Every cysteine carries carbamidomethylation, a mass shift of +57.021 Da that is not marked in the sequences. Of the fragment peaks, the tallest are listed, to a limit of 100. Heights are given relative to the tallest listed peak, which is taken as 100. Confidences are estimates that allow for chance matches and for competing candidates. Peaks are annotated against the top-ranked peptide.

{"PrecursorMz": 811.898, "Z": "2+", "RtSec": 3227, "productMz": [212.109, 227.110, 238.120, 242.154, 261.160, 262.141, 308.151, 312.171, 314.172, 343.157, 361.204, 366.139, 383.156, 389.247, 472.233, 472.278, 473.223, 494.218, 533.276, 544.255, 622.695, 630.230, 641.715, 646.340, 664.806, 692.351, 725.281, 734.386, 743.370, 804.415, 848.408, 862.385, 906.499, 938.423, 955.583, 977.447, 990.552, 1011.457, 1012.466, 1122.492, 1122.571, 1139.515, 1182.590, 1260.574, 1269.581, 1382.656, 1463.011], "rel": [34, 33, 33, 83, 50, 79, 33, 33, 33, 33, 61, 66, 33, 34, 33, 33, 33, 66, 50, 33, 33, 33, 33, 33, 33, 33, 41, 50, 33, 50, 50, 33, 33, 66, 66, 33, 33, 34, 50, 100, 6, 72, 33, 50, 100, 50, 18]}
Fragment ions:
242.154  b3
262.141  y2
361.204  y3
646.340  y6
848.408  y8
977.447  b9
1011.457  y9
1122.492  y10-NH3
1139.515  y10
Suggested sequence: AAVLEQYDSLGDVDK 99%
Modifications: none
Calculated monoisotopic mass: 1621.7835 Da
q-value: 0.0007
Order not shown by the fragments: A1-V3, L4-E5, D8-S9, L10-D12, D14-K15

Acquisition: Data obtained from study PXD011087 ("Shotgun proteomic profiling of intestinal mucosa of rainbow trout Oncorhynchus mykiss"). The sample comes from Oncorhynchus mykiss. Rainbow trout were bath-exposed to Yersinia ruckeri biotype 1 (CSF007-82) or biotype 2 (A7959-11), or mock-exposed to sterile broth, and the posterior intestinal mucosa was sampled to profile proteome changes. Pools of three fish form three biological replicates per group; these runs are the information-dependent acquisition runs at 3 days post exposure. The sample: material: posterior intestinal mucosa; treatment: Yersinia ruckeri biotype 2 (A7959-11) bath exposure; time: 3 days post exposure; extract: FASP tryptic digest. Protease used: trypsin. Spectra from TripleTOF 5600.